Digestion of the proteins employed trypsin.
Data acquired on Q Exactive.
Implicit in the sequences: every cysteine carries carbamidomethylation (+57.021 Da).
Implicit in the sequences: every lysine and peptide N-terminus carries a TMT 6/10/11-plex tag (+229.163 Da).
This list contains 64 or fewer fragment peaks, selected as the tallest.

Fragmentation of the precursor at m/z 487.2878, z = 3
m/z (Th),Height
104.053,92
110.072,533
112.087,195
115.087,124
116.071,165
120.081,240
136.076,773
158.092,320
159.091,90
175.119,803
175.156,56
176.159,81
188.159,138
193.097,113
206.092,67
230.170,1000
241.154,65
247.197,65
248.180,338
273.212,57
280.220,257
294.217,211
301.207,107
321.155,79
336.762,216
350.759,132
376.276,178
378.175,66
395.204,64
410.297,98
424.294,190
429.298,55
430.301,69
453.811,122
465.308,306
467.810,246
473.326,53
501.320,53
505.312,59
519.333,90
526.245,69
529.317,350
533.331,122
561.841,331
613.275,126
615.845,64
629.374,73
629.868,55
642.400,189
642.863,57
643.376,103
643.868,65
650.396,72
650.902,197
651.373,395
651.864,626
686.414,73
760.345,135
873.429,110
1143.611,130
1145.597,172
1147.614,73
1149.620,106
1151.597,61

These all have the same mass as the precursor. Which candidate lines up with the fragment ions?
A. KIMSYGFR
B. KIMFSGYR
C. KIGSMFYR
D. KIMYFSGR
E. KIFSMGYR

(E)
How many b and y ions does each candidate match? 6 for A, 9 for B, 7 for C, 6 for D and 13 for E.

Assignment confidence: 0.99
Explained peaks:
imm(M) 104.053
imm(R-NH3) 112.087
imm(F) 120.081
imm(Y) 136.076
y1-NH3 158.092
y1 175.119
cleaved tag 230.170
b1++ 294.217
y2-NH3 321.155
b2++ 350.759
y3-NH3 378.175
y3 395.204
b3++ 424.294
b4++ 467.810
y4 526.245
b5++ 533.331
b6++ 561.841
y5 613.275
b7++ 643.376
y6 760.345
y7 873.429